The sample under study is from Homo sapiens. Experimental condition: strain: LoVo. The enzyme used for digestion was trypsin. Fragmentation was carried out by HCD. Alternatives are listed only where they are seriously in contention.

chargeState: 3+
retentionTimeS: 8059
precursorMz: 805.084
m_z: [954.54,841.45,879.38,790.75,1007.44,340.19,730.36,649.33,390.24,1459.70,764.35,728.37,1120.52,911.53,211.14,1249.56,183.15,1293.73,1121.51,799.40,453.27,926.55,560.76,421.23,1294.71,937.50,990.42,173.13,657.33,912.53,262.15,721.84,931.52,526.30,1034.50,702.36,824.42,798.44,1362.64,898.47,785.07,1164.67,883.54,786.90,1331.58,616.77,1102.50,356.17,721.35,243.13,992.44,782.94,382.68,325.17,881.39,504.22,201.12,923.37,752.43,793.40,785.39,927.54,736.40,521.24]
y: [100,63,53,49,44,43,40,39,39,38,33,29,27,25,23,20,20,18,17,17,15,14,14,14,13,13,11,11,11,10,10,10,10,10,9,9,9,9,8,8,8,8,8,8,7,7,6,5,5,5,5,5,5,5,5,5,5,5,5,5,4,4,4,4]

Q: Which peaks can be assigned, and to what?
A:
* 390.24 = y3
* 649.33 = y6
* 325.17 = y6++
* 764.35 = y7
* 382.68 = y7++
* 879.38 = y8
* 1007.44 = y9
* 504.22 = y9++
* 1120.52 = y10
* 560.76 = y10++
* 1249.56 = y11
* 1362.64 = y12
* 1459.70 = y13
* 730.36 = y13++
* 786.90 = y14++
* 657.33 = b5
* 728.37 = b6
* 841.45 = b7
* 421.23 = b7++
* 954.54 = b8
* 526.30 = b9++
* 1164.67 = b10
* 1293.73 = b11
* 990.42 = y9-NH3
* 1102.50 = y10-H2O
* 616.77 = y11-NH3++
* 721.35 = y13-H2O++
* 721.84 = y13-NH3++
* 356.17 = b6-NH3++
* 824.42 = b7-NH3
* 937.50 = b8-NH3
* 799.40 = precursor-NH3+++
* 183.15 = LP-CO internal
* 211.14 = LP internal
* 243.13 = LE internal
* 340.19 = PLE internal
* 453.27 = LPLE internal

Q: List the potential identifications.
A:
* (+43.01)-AREEKALLPLELQDDGSDSRK: very high

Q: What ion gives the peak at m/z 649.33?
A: m/z 649.33, ion y6, the last 6 residues (GSDSRK), charge 1+.

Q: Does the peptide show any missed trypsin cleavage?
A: 3, after R2, K5 and R20.

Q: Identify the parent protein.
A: Vacuolar protein sorting-associated protein 72 homolog (VPS72, Q15906), residues 111 to 131.

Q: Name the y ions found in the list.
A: y3, y6, y7, y8, y9, y10, y11, y12, y13 and y14.